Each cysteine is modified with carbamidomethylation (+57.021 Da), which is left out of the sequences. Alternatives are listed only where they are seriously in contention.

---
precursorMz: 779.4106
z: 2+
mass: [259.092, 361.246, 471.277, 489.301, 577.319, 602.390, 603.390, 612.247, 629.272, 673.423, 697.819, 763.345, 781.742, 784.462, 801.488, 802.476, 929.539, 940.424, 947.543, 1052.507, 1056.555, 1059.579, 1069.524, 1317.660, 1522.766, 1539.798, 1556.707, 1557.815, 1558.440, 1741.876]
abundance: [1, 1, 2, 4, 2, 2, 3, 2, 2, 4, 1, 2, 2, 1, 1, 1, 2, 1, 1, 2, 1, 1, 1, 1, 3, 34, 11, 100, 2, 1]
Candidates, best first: {"QLEEEQQALQK[hydroxyisobutyryl]K": "40%"}
Observed mass: 1556.807 Da
Peak labels: 361.246 = y2, 489.301 = y3, 602.390 = y4, 612.247 = b5-NH3, 629.272 = b5, 673.423 = y5, 784.462 = y6-NH3, 801.488 = y6, 929.539 = y7, 1052.507 = b9-NH3, 1069.524 = b9, 1557.815 = precursor

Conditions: Organism(s): Mus musculus. Sample conditions: material: kidney. For digestion, trypsin was used. Acquisition was done on timsTOF Pro. The software merged each recognised isotope cluster into one peak at charge 1.